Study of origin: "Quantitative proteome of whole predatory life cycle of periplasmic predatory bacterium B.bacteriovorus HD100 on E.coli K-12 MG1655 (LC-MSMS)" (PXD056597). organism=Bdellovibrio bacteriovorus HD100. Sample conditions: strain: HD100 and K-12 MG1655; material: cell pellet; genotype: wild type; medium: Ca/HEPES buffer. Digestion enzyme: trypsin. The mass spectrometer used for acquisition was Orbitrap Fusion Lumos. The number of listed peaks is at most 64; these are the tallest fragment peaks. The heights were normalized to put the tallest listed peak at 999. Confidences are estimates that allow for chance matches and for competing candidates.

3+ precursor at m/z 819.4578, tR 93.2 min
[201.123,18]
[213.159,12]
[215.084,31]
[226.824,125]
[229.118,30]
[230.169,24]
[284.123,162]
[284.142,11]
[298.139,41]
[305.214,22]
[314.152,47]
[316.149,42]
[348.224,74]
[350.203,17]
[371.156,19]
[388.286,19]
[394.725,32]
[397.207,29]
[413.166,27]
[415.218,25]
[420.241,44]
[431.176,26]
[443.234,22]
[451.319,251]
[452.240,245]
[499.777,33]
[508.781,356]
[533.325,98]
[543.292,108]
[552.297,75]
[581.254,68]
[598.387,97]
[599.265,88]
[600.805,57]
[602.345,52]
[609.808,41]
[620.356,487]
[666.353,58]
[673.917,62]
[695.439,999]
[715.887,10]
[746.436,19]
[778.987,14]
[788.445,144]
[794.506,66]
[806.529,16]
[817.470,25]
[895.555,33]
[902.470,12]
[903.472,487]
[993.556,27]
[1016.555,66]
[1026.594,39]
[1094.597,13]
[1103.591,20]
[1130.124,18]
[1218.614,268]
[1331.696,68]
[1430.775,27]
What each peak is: y(1) +K(+304.21) 451.32; y(2) +F 598.39; y(3) +P 695.44; y(3)^2 348.22; y(4) +V 794.51; y(5) +T 895.56; y(6) +M 1026.59; b(1) +(+304.21)-D 420.24; b(2) +I 533.33; b(3) +S 620.36; b(5) +PA 788.45; b(6) +D 903.47; b(7) +L 1016.56; b(8) +S 1103.59; b(9) +D 1218.61; b(10) +L 1331.70; b(11) +V 1430.78; b(3)-H2O 602.35; internal IS 201.12; internal LV 213.16; internal DL 229.12; internal PAD 284.12; internal DLS-H2O 298.14; internal DLS 316.15; internal SPAD 371.16; internal PADL 397.21; internal SDLV 415.22; internal DLSD 431.18; internal PADLSD 599.27; whole tag 305.21
Possible sequences:
1. (+304.21)-DISPADLSDLVMTVPFK(+304.21)	0.99
Modified residues: a TMTpro tag on the N-terminus and a TMTpro tag on K17
Molecular formula: C99[13C]14H184N20[15N]4O33S
Calculated mass: 2455.3529 Da
Intensity explained: 70%
Bonds covered: 15 of 16
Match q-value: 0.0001
Stretches of unproven order: P4-A5